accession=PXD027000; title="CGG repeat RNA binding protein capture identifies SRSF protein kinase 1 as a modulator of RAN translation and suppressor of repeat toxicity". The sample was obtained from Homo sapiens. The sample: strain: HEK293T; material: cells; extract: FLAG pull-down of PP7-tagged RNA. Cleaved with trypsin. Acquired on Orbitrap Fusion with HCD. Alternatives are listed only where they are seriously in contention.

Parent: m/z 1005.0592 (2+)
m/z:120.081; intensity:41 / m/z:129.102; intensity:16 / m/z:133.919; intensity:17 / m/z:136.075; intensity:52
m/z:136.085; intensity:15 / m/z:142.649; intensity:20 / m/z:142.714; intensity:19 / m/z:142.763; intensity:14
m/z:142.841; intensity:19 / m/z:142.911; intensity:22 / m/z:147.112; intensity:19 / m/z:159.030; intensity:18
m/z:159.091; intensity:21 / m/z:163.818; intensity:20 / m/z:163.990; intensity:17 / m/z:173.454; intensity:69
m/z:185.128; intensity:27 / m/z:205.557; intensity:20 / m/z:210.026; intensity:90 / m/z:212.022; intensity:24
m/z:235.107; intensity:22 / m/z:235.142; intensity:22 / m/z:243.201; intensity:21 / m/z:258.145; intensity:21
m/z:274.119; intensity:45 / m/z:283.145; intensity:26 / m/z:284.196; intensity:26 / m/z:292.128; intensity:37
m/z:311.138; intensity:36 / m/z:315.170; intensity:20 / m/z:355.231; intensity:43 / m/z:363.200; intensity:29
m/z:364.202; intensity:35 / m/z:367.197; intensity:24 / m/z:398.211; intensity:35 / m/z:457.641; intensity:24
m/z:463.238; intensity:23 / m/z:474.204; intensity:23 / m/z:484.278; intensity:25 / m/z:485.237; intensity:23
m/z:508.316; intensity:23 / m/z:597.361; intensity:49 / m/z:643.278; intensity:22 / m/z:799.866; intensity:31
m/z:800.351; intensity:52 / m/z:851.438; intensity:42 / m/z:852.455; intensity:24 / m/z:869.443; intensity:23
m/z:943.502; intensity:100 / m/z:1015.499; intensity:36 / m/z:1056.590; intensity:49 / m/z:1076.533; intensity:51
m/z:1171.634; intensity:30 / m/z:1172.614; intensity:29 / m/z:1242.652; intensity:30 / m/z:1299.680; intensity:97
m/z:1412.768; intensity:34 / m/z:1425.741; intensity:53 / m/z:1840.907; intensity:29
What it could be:
1. IAVALEIGADLPSNHVIDR(+6.02) (near certain)
PTMs: a heavy SILAC label on R19
Calculated monoisotopic mass: 2008.1049 Da
Precursor error: -0.5 ppm
Intensity explained: 26%
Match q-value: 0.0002
From protein: Protein arginine N-methyltransferase 5 (PRMT5, O14744)
Species: Homo sapiens
Neutral mass: 2008.104 Da
Order not fixed by the main ion series: I1-A2, L5-E6, P12-H15, V16-R19
Fragment assignments: 185.128 [b(2)], 284.196 [b(3)], 355.231 [b(4)], 508.316 [y(4)], 597.361 [b(6)], 943.502 [y(8)], 1056.590 [y(9)], 1171.634 [y(10)], 1242.652 [y(11)], 1299.680 [y(12)], 1412.768 [y(13)]